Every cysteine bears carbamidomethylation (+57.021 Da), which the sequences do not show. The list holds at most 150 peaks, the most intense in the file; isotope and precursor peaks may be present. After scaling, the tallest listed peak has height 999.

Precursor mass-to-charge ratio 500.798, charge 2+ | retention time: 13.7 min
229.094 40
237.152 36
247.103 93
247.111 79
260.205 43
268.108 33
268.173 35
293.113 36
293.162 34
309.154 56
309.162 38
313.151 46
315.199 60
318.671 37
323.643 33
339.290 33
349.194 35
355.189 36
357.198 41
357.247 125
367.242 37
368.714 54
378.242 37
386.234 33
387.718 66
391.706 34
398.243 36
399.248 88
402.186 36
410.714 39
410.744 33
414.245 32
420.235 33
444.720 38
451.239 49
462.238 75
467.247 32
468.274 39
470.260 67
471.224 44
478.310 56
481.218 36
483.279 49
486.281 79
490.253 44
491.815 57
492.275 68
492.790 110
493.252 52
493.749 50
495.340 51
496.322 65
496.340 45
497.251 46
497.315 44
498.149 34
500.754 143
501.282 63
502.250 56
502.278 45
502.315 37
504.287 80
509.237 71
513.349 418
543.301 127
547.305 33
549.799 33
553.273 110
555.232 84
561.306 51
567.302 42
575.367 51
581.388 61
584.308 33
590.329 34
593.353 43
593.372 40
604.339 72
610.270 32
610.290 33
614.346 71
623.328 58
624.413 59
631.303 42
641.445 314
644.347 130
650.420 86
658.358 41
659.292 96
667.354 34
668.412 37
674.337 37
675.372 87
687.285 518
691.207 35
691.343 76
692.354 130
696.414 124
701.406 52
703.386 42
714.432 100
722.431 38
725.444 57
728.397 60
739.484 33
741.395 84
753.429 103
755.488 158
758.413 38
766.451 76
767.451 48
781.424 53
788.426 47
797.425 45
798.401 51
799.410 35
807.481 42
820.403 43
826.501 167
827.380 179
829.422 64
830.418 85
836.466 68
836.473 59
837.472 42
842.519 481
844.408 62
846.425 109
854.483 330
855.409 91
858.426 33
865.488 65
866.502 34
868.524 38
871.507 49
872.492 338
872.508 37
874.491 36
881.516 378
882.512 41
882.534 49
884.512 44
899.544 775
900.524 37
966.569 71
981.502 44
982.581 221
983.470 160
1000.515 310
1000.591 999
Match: TGSNKRPLK
Posterior probability: 99%
Mods: none
Molecular formula: C42H77N15O13
Calculated mass: 999.5825 Da
Cleavages seen: 8 of 8
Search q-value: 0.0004
Organism: Escherichia coli
Stretches of unproven order: none
Assignments: 357.247 y3, 513.349 y4, 641.445 y5, 755.488 y6, 842.519 y7, 899.544 y8, 644.347 b6, 741.395 b7, 854.483 b8, 495.340 y4-H2O, 496.322 y4-NH3, 624.413 y5-NH3, 836.473 b8-H2O, 1000.591 prec, 367.242 int RPL, 399.248 int NKR, 486.281 int SNKR, 837.472 b8-H2O 13C

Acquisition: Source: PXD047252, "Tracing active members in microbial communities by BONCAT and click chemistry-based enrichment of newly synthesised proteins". The study's record names Saccharomyces cerevisiae and Escherichia coli str. K-12 substr. W3110. Sample conditions: extract: newly synthesised protein eluate (amino acid-blocked streptavidin beads). Digestion of the proteins employed trypsin. Measurements were performed with Bruker Daltonics timsTOF series as the instrument.